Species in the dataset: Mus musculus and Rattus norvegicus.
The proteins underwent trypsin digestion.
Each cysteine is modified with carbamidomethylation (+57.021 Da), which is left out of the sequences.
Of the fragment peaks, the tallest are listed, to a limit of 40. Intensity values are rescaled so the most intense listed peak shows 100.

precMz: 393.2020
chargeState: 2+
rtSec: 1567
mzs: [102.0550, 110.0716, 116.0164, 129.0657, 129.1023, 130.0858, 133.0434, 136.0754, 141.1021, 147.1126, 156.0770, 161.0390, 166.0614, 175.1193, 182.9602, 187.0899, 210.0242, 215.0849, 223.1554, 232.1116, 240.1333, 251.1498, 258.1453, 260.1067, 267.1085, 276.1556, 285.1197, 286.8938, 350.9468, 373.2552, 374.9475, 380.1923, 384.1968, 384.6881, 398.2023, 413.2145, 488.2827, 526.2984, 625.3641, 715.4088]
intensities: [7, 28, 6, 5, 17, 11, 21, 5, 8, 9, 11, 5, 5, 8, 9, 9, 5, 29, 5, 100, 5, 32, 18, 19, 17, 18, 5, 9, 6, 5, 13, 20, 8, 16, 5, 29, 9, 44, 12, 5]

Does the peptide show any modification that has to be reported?
None to report.

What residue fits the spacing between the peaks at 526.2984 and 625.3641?
The residue mass of valine (V) is 99.0684, which matches the gap of 99.0657.

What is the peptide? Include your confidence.
CVPQGPK, good, 85%; something unlisted, speculative, 15%

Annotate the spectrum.
129.1023 is y(1)-18; 130.0858 is y(1)-17; 133.0434 is a(1); 147.1126 is y(1); 232.1116 is a(2); 260.1067 is b(2); 380.1923 is PQGP internal; 384.1968 is p-18^2; 384.6881 is p-17^2; 526.2984 is y(5); 625.3641 is y(6)